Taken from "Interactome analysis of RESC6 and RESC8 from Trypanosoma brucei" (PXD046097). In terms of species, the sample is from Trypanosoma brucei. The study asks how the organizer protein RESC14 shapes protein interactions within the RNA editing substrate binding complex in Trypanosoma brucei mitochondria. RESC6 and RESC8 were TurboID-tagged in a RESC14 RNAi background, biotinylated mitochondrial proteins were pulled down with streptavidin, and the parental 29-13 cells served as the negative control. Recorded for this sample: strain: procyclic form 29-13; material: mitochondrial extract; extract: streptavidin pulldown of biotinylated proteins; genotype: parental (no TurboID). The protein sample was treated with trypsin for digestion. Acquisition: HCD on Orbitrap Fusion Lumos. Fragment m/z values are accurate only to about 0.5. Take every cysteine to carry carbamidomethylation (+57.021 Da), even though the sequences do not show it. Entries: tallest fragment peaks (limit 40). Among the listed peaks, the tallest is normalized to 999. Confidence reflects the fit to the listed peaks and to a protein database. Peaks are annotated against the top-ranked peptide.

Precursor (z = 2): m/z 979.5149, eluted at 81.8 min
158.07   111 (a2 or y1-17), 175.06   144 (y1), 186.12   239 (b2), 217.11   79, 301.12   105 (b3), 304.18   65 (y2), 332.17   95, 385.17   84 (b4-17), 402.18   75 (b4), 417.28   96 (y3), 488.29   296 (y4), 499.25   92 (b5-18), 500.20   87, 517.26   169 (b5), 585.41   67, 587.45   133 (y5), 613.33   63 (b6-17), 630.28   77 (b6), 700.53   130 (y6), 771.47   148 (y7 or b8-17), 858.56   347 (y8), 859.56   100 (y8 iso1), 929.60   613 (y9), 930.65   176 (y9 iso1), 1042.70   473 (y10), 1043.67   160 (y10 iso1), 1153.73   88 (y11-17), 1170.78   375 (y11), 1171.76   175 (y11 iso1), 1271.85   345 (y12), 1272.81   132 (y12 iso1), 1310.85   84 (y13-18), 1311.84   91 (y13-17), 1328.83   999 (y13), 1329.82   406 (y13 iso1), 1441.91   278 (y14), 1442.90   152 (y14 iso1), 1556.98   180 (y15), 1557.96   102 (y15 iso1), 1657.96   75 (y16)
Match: NADTDLGTQLASALVALER
How sure: confident, 99%
Formula: C82H140N24O31; Mass error: +1.8 ppm; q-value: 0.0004; Protein's organism: Trypanosoma brucei